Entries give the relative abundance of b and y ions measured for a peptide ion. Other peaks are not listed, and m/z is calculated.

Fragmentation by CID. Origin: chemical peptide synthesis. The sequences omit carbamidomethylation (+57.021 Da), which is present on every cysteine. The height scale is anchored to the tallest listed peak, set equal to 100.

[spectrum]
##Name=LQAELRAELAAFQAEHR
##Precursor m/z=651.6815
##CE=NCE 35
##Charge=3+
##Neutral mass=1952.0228
(221.114,1) y3++,
(242.150,7) b2+,
(312.178,12) y2+,
(313.187,4) b3+,
(320.662,1) y5++,
(356.211,1) b6++,
(391.730,1) b7++,
(394.196,8) y6++,
(429.714,7) y7++,
(441.220,9) y3+,
(442.230,4) b4+,
(456.251,5) b8++,
(465.233,4) y8++,
(512.258,26) y4+,
(521.775,5) y9++,
(548.311,11) b10++,
(555.314,2) b5+,
(583.830,9) b11++,
(586.296,2) y10++,
(621.815,5) y11++,
(640.316,52) y5+,
(657.364,2) b12++,
(711.415,4) b6+,
(721.394,3) b13++,
(756.408,16) y13++,
(756.912,16) b14++,
(782.452,3) b7+,
(787.385,24) y6+,
(820.929,7) y14++,
(821.433,11) b15++,
(856.447,100) y15++,
(858.422,17) y7+,
(889.963,10) b16++,
(911.495,9) b8+,
(920.477,7) y16++,
(929.459,8) y8+,
(1024.579,5) b9+,
(1042.543,2) y9+,
(1095.616,7) b10+,
(1166.653,11) b11+,
(1171.585,1) y10+,
(1242.623,1) y11+,
(1313.721,3) b12+,
(1398.724,1) y12+,
(1441.780,1) b13+,
(1512.817,1) b14+,
(1641.859,1) b15+

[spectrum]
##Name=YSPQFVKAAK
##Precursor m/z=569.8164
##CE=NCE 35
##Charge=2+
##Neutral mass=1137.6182
(218.150,1) y2+,
(251.103,3) b2+,
(289.187,2) y3+,
(332.213,1) y6++,
(348.155,1) b3+,
(396.242,1) y7++,
(417.282,2) y4+,
(444.769,100) y8++,
(461.245,1) b8++,
(476.214,1) b4+,
(488.285,9) y9++,
(496.764,1) b9++,
(516.350,2) y5+,
(623.282,1) b5+,
(663.419,9) y6+,
(722.351,2) b6+,
(791.477,2) y7+,
(850.446,1) b7+,
(888.530,14) y8+,
(921.483,1) b8+,
(975.562,1) y9+,
(992.520,3) b9+

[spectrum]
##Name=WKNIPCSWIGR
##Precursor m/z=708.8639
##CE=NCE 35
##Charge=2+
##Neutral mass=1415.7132
(232.140,1) y2+,
(315.182,7) b2+,
(320.184,1) b5++,
(345.224,1) y3+,
(389.687,1) y6++,
(400.200,1) b6++,
(429.224,7) b3+,
(438.213,1) y7++,
(494.755,1) y8++,
(531.304,1) y4+,
(542.309,19) b4+,
(551.777,1) y9++,
(593.297,1) b9++,
(615.824,7) y10++,
(618.336,2) y5+,
(621.808,2) b10++,
(639.361,1) b5+,
(778.366,2) y6+,
(799.392,1) b6+,
(875.419,100) y7+,
(886.424,1) b7+,
(988.503,12) y8+,
(1072.503,1) b8+,
(1102.546,34) y9+,
(1185.587,2) b9+,
(1230.641,1) y10+,
(1242.609,1) b10+

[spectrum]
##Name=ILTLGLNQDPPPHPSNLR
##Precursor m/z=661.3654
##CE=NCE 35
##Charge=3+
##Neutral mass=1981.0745
(227.175,1) b2+,
(245.143,1) y4++,
(288.203,1) y2+,
(328.223,1) b3+,
(362.198,1) y6++,
(402.246,1) y3+,
(410.725,2) y7++,
(441.307,1) b4+,
(459.251,5) y8++,
(489.278,1) y4+,
(498.329,1) b5+,
(507.778,100) y9++,
(565.291,2) y10++,
(586.331,10) y5+,
(611.413,1) b6+,
(629.320,1) y11++,
(686.342,4) y12++,
(698.883,1) b13++,
(723.390,1) y6+,
(725.456,1) b7+,
(742.884,5) y13++,
(747.409,1) b14++,
(771.395,11) y14++,
(820.442,1) y7+,
(827.937,5) y15++,
(847.947,1) b16++,
(853.514,1) b8+,
(878.460,11) y16++,
(917.495,1) y8+,
(935.003,1) y17++,
(968.541,24) b9+,
(1014.548,3) y9+,
(1065.594,1) b10+,
(1129.575,1) y10+,
(1162.647,1) b11+

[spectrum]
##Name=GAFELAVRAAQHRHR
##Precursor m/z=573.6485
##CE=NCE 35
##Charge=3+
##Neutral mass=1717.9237
(175.119,13) y1+,
(234.643,1) y3++,
(276.134,5) b3+,
(303.173,5) y4++,
(312.178,7) y2+,
(367.202,1) y5++,
(402.720,1) y6++,
(405.177,4) b4+,
(422.737,1) b8++,
(438.239,4) y7++,
(458.256,1) b9++,
(468.279,1) y3+,
(493.775,1) b10++,
(516.290,100) y8++,
(518.261,2) b5+,
(557.804,19) b11++,
(565.824,4) y9++,
(589.298,2) b6+,
(601.342,15) y10++,
(605.338,2) y4+,
(626.333,2) b12++,
(657.884,20) y11++,
(688.366,3) b7+,
(704.384,43) b13++,
(722.406,19) y12++,
(733.396,1) y5+,
(772.913,80) b14++,
(795.940,12) y13++,
(804.434,2) y6+,
(831.458,1) y14++,
(844.468,2) b8+,
(875.471,1) y7+,
(915.505,1) b9+,
(986.542,2) b10+,
(1114.600,3) b11+,
(1251.659,2) b12+,
(1314.761,1) y11+,
(1407.760,1) b13+

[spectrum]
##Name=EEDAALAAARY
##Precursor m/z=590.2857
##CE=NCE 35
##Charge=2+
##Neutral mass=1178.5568
(182.081,6) y1+,
(259.092,4) b2+,
(276.150,1) y5++,
(338.182,20) y2+,
(368.211,1) y7++,
(374.119,2) b3+,
(403.730,1) y8++,
(409.219,44) y3+,
(445.157,5) b4+,
(461.243,2) y9++,
(480.257,100) y4+,
(499.749,84) b10++,
(516.194,14) b5+,
(525.764,1) y10++,
(551.294,98) y5+,
(629.278,24) b6+,
(664.378,60) y6+,
(700.315,23) b7+,
(735.415,27) y7+,
(771.352,14) b8+,
(806.452,4) y8+,
(842.389,7) b9+,
(921.479,10) y9+,
(998.490,15) b10+,
(1050.521,1) y10+

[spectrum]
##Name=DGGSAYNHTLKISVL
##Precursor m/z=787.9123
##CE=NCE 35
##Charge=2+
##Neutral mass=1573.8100
(230.077,1) b3+,
(231.170,1) y2+,
(317.109,2) b4+,
(318.202,3) y3+,
(387.260,1) y7++,
(388.146,3) b5+,
(401.659,1) b8++,
(431.286,4) y4+,
(452.183,1) b9++,
(508.725,1) b10++,
(512.811,1) y9++,
(551.210,4) b6+,
(559.381,18) y5+,
(572.773,11) b11++,
(594.343,4) y10++,
(629.315,53) b12++,
(629.861,37) y11++,
(665.253,17) b7+,
(672.465,38) y6+,
(672.831,38) b13++,
(673.377,30) y12++,
(701.888,5) y13++,
(722.365,100) b14++,
(730.399,51) y14++,
(773.513,7) y7+,
(802.311,9) b8+,
(903.359,11) b9+,
(910.572,10) y8+,
(1016.443,84) b10+,
(1024.615,9) y9+,
(1144.538,22) b11+,
(1187.678,5) y10+,
(1257.622,8) b12+,
(1258.715,5) y11+,
(1344.654,3) b13+,
(1345.747,1) y12+,
(1402.769,1) y13+,
(1443.723,1) b14+

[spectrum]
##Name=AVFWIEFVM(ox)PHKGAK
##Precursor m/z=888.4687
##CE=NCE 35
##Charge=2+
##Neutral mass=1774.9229
(275.171,9) y3+,
(318.181,11) b3+,
(392.710,1) y7++,
(403.266,14) y4+,
(442.245,2) y8++,
(504.261,26) b4+,
(540.325,17) y5+,
(617.345,26) b5+,
(636.842,9) y11++,
(637.378,100) y6+,
(687.339,2) b11++,
(729.882,36) y12++,
(746.387,24) b6+,
(779.897,23) b13++,
(784.413,49) y7+,
(803.416,58) y13++,
(815.416,39) b14++,
(852.950,10) y14++,
(883.482,1) y8+,
(893.456,13) b7+,
(992.524,27) b8+,
(1030.550,51) y9+,
(1139.559,19) b9+,
(1159.593,76) y10+,
(1236.612,1) b10+,
(1272.677,30) y11+,
(1373.671,9) b11+,
(1458.756,4) y12+,
(1501.766,15) b12+,
(1558.787,1) b13+,
(1605.825,2) y13+,
(1629.825,4) b14+

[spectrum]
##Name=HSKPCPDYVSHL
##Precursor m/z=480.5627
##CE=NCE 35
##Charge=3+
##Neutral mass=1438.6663
(225.098,16) b2+,
(269.161,19) y2+,
(305.642,12) b5++,
(309.666,1) y5++,
(353.193,3) b3+,
(354.168,4) b6++,
(356.193,16) y3+,
(367.179,1) y6++,
(411.682,63) b7++,
(415.706,42) y7++,
(450.246,14) b4+,
(455.261,17) y4+,
(493.213,10) b8++,
(542.748,37) b9++,
(544.247,26) y9++,
(586.264,100) b10++,
(608.295,16) y10++,
(610.277,10) b5+,
(618.325,46) y5+,
(651.811,71) y11++,
(654.793,77) b11++,
(707.329,1) b6+,
(733.352,9) y6+,
(822.356,2) b7+,
(830.404,43) y7+,
(985.420,1) b8+,
(990.435,1) y8+,
(1084.488,2) b9+,
(1087.488,8) y9+,
(1171.520,2) b10+

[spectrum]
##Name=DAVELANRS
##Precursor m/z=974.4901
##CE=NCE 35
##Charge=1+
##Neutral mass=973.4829
(286.140,1) b3+,
(376.194,1) y3+,
(415.182,2) b4+,
(447.231,1) y4+,
(528.266,2) b5+,
(560.315,21) y5+,
(599.304,2) b6+,
(689.358,1) y6+,
(713.346,1) b7+,
(788.426,2) y7+,
(859.463,100) y8+,
(869.448,16) b8+